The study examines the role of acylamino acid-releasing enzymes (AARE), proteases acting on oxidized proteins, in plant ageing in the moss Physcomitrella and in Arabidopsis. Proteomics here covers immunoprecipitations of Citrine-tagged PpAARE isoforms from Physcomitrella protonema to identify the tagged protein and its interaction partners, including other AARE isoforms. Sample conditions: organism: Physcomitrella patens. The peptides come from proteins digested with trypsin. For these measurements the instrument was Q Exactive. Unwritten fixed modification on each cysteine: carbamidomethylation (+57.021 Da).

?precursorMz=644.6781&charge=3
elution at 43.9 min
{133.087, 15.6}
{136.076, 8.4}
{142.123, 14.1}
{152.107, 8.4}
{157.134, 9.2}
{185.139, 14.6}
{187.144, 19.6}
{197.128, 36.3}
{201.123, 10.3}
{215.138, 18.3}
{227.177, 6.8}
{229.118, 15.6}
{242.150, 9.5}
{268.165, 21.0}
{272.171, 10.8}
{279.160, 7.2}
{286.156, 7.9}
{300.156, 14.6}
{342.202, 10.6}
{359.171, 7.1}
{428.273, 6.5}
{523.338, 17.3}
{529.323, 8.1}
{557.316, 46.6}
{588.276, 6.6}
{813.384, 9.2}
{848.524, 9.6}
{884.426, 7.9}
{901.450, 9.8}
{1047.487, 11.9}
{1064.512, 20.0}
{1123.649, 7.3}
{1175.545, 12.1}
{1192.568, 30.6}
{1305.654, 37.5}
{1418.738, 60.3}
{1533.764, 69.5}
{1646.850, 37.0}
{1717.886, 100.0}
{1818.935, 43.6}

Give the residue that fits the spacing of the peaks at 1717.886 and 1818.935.
Between the peaks lies a gap of 101.049, matching threonine (T), for which the residue mass is 101.048.

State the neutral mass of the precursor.
Using (m/z − 1.00728) × 3, the mass is 1931.012 Da.

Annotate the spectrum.
272.171 -> y2 +PR, 428.273 -> y3 +R, 557.316 -> y4 +E, 279.160 -> y4^2+, 901.450 -> y8, 1064.512 -> y9 +Y, 1192.568 -> y10 +Q, 1305.654 -> y11 +I, 1418.738 -> y12 +L, 1533.764 -> y13 +D, 1646.850 -> y14 +L, 1717.886 -> y15 +A, 1818.935 -> y16 +T, 215.138 -> b2 +LT, 813.384 -> y7-17, 884.426 -> y8-17, 1047.487 -> y9-17, 1175.545 -> y10-17, 588.276 -> y10-17^2+, 197.128 -> b2-18, 268.165 -> b3-18, 187.144 -> a2, 201.123 -> internal LD-28, 227.177 -> internal LI, 229.118 -> internal LD, 242.150 -> internal IQ, 300.156 -> internal ALD, 342.202 -> internal LDL, 136.076 -> imm(Y)

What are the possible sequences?
LTALDLIQYASADERPR
Probability correct: 0.99